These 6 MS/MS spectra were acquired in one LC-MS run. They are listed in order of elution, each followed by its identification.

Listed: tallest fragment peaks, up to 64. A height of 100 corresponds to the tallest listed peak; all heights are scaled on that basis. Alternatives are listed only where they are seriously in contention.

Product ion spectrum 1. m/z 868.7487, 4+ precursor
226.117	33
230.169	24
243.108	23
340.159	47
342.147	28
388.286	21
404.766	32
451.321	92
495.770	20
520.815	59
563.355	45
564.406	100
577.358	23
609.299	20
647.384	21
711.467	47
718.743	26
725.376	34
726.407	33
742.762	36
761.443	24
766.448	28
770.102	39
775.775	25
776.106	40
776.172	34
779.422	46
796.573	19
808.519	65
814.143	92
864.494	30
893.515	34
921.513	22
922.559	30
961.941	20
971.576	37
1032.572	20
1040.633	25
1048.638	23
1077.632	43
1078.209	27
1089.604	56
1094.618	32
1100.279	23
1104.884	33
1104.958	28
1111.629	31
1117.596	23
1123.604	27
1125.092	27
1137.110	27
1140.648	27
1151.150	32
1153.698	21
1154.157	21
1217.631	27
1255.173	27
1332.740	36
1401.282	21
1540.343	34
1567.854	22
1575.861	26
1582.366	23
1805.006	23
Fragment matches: 451.321 (y1) | 564.406 (y2) | 711.467 (y3) | 808.519 (y4) | 404.766 (y4^2) | 922.559 (y5) | 1111.629 (y14^2) | 1040.633 (b4) | 520.815 (b4^2) | 1153.698 (b5) | 577.358 (b5^2) | 775.775 (b13^3) | 1332.740 (b16^2) | 1151.150 (y15-H2O^2) | 1154.157 (b13-H2O^2) | 864.494 (parent-NH3^4) | 340.159 (PQN internal) | 776.106 (b13^3 iso1)
Likeliest peptide: (tmtpro)-SK(tmtpro)TDLPEEK(tmtpro)PDATPQNPFLK(tmtpro) (fairly confident)

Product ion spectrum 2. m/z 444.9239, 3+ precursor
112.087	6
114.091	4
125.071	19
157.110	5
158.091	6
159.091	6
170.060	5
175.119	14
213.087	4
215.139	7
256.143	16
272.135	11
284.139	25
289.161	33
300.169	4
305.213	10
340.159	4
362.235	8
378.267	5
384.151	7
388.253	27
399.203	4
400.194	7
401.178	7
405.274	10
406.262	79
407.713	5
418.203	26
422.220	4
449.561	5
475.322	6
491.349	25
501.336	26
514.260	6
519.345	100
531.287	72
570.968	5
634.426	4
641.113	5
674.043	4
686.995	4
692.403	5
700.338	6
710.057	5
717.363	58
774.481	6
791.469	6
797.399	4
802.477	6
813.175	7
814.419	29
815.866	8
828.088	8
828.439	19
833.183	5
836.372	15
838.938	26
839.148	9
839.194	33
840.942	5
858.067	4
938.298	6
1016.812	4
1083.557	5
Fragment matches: 175.119 (y1) | 289.161 (y2) | 418.203 (y3) | 531.287 (y4) | 717.363 (y5) | 814.419 (y6) | 407.713 (y6^2) | 406.262 (b1) | 519.345 (b2) | 802.477 (b4) | 157.110 (y1-H2O) | 158.091 (y1-NH3) | 272.135 (y2-NH3) | 400.194 (y3-H2O) | 401.178 (y3-NH3) | 514.260 (y4-NH3) | 700.338 (y5-NH3) | 797.399 (y6-NH3) | 399.203 (y6-NH3^2) | 501.336 (b2-H2O) | 378.267 (a1) | 491.349 (a2) | 774.481 (a4) | 256.143 (PW-CO internal) | 284.139 (PW internal) | 300.169 (WL internal) | 112.087 (immonium R-NH3) | 159.091 (immonium W) | 305.213 (whole tag)
Likeliest peptide: (tmtpro)-TIPWLENR (confident)

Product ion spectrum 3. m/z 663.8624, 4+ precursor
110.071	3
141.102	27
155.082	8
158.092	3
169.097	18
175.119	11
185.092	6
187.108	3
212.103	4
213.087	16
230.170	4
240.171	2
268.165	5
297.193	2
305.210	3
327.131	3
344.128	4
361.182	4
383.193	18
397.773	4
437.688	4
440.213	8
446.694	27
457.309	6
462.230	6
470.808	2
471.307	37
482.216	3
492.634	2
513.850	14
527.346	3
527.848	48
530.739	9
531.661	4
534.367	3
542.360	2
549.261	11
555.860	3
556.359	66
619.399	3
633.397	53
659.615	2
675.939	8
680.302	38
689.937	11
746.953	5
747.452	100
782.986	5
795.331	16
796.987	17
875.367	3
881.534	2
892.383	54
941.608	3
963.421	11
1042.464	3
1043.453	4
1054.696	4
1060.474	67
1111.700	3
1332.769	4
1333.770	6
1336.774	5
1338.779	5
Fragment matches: 175.119 (y1) | 361.182 (y3) | 462.230 (y4) | 549.261 (y5) | 680.302 (y6) | 795.331 (y7) | 892.383 (y8) | 446.694 (y8^2) | 963.421 (y9) | 482.216 (y9^2) | 1060.474 (y10) | 530.739 (y10^2) | 397.773 (b2^2) | 941.608 (b3) | 471.307 (b3^2) | 1054.696 (b4) | 527.848 (b4^2) | 556.359 (b5^2) | 633.397 (b7^2) | 689.937 (b8^2) | 747.452 (b9^2) | 796.987 (b10^2) | 158.092 (y1-NH3) | 437.688 (y8-H2O^2) | 1042.464 (y10-H2O) | 1043.453 (y10-NH3) | 141.102 (PA-CO internal) | 155.082 (GP internal) | 169.097 (PA internal) | 185.092 (PD-CO internal) | 212.103 (GPG internal) | 213.087 (PD internal) | 268.165 (IGP internal) | 344.128 (PDM internal) | 383.193 (PGID internal)
Likeliest peptide: (tmtpro)-K(tmtpro)GFIGPGIDVPAPDMSTGER (confident)

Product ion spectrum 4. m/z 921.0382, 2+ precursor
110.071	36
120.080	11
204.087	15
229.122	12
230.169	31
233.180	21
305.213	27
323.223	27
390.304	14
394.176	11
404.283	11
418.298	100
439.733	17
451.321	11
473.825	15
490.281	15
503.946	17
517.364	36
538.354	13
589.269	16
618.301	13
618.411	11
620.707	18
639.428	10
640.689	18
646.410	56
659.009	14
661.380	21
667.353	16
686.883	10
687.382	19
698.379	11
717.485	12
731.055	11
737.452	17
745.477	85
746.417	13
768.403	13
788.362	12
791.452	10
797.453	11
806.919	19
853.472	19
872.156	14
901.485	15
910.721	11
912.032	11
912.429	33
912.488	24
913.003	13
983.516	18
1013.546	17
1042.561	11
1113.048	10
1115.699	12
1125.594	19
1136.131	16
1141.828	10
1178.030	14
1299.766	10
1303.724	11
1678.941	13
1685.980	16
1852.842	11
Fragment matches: 451.321 (y1) | 538.354 (y2) | 698.379 (y3) | 797.453 (y4) | 983.516 (y6) | 418.298 (b1) | 517.364 (b2) | 646.410 (b3) | 745.477 (b4) | 1303.724 (b9) | 390.304 (a1) | 618.411 (a3) | 717.485 (a4) | 912.032 (parent-H2O^2) | 305.213 (whole tag)
Likeliest peptide: (tmtpro)-LVEVLEGVC(cam)SK(tmtpro) (confident)

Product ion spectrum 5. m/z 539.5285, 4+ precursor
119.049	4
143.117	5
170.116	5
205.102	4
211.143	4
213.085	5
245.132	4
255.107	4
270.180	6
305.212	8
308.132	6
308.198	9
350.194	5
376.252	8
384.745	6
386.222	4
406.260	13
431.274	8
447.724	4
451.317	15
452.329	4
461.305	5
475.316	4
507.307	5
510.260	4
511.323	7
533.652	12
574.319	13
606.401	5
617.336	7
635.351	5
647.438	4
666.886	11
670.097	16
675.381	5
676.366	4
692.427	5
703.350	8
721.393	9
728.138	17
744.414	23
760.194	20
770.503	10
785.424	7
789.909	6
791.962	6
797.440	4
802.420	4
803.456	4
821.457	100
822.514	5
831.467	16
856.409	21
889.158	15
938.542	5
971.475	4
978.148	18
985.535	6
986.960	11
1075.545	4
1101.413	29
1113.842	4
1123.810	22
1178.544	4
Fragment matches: 703.350 (y6) | 802.420 (y7) | 1075.545 (y10) | 376.252 (b1) | 475.316 (b2) | 635.351 (b3) | 617.336 (b3-H2O) | 305.212 (whole tag)
Likeliest peptide: (tmtpro)-AVC(cam)MLSNTTAVAEAWAR (fairly confident)

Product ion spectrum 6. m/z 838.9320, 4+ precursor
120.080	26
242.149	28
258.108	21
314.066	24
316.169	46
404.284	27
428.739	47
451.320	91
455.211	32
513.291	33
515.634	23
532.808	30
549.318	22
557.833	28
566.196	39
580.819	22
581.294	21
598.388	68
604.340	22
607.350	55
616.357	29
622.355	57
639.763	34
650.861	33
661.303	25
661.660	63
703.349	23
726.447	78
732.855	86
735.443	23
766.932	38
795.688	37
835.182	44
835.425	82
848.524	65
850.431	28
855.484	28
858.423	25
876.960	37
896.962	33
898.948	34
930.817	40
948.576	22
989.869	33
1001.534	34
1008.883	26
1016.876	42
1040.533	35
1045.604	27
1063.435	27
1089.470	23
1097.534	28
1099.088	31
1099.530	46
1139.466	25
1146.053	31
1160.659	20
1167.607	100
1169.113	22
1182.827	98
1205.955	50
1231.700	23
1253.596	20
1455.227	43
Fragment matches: 451.320 (y1) | 598.388 (y2) | 726.447 (y3) | 855.484 (y4) | 404.284 (b1) | 622.355 (b3) | 735.443 (b4) | 848.524 (b5) | 1160.659 (b8) | 1231.700 (b9) | 898.948 (y12-H2O^2) | 604.340 (b3-H2O) | 1045.604 (b7-H2O) | 120.080 (immonium F)
Likeliest peptide: (tmtpro)-VSMILQSPAFC(cam)EELESMIQEQFK(tmtpro) (fairly confident)

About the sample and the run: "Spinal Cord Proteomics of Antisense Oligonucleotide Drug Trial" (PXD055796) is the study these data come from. The sample under study is from Homo sapiens. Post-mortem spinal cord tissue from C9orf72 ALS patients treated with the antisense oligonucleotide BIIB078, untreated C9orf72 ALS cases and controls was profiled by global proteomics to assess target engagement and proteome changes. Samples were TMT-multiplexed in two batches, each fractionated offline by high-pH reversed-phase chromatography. Sample conditions: run type: fraction series; material: spinal cord tissue; extract: high-pH reversed-phase peptide fraction; fraction: 06. The proteins were cleaved with trypsin. Mass spectrometer: Orbitrap Astral. Fragmentation method: HCD.